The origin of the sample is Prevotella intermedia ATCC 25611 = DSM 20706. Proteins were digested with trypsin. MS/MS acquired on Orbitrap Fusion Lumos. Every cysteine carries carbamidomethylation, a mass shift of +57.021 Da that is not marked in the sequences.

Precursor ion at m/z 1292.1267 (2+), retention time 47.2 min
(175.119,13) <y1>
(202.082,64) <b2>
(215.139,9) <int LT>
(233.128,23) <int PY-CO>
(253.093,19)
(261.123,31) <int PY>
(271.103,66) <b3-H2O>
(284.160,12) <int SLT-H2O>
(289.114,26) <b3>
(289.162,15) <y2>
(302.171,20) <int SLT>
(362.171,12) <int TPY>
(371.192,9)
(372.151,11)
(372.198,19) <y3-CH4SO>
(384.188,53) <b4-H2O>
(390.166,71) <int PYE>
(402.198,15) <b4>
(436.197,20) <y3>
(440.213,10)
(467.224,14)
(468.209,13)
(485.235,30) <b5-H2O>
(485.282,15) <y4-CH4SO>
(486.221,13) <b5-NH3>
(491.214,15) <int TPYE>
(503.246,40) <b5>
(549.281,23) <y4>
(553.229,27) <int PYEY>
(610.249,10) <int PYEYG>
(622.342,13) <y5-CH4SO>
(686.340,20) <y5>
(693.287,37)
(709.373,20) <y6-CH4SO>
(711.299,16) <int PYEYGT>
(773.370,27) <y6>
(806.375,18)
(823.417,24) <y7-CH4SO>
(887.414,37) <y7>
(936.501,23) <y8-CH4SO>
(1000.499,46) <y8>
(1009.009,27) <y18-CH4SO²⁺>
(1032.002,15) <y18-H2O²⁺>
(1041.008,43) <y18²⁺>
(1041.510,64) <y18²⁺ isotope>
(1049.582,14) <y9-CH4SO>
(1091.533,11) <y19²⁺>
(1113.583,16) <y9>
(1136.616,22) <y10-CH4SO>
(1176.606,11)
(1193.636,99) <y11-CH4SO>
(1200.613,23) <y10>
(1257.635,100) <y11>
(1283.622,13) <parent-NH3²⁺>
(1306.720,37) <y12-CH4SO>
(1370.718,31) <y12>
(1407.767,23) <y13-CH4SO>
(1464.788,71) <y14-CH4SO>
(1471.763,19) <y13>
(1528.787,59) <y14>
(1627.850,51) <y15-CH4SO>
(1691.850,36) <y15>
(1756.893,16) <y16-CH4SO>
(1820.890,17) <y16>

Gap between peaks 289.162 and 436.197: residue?
The two peaks differ by 147.035; this matches methionine (M) with oxidation, residue mass 147.035.

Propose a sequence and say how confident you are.
* NSSLTPYEYGTIGSLLNSHLM[Oxidation]NR (99%)

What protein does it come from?
TonB-dependent receptor (CTI18_02025, A0A2G8I9T9), residues 334 to 356; number of other genes with the same peptide: 1.

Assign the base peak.
For m/z 1257.635, the assignment is y11: the last 11 residues (GSLLNSHLMNR), charge 1+.

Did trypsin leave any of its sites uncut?
No missed cleavages.